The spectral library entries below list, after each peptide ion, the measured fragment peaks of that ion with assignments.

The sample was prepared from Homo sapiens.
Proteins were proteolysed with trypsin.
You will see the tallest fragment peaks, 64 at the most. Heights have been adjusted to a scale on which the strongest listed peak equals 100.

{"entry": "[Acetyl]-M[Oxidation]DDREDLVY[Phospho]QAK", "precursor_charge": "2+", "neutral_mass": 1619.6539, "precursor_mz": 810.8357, "MZ": [230.115, 343.108, 360.130, 411.218, 426.106, 535.216, 562.337, 572.207, 576.212, 589.238, 589.260, 594.220, 601.779, 601.792, 606.743, 607.258, 625.228, 638.216, 658.796, 686.296, 688.304, 689.312, 702.261, 704.225, 716.804, 723.255, 730.512, 735.800, 738.282, 755.298, 756.286, 763.360, 765.322, 766.322, 768.283, 770.819, 770.853, 778.832, 788.324, 801.391, 801.834, 802.324, 804.283, 804.302, 819.234, 820.273, 870.369, 916.415, 933.367, 968.438, 1032.429, 1033.490, 1069.384, 1172.474, 1276.467, 1359.481, 1404.538, 1523.679, 1556.669, 1556.722, 1621.347, 1621.381, 1622.670, 1625.798], "intensity": [2, 2, 2, 2, 3, 2, 1, 3, 2, 10, 2, 2, 3, 2, 2, 3, 2, 3, 11, 2, 2, 2, 2, 3, 2, 2, 2, 2, 4, 2, 2, 2, 2, 3, 2, 2, 5, 29, 3, 6, 2, 2, 2, 2, 2, 12, 2, 2, 4, 2, 13, 1, 2, 2, 2, 2, 2, 7, 41, 8, 4, 3, 100, 3], "ion": ["", "", "", "", "", "", "", "y4-17", "b4", "y4", "", "", "", "", "", "", "", "", "y10^2", "", "y5", "", "b10^2", "", "", "", "", "", "", "", "", "", "", "", "", "", "", "precursor-64^2", "", "y6", "precursor-18^2", "precursor-17^2", "", "", "", "b6", "", "y7", "b7", "", "b8", "", "", "", "", "", "", "", "", "", "", "", "", ""]}
Estimated probability: 99%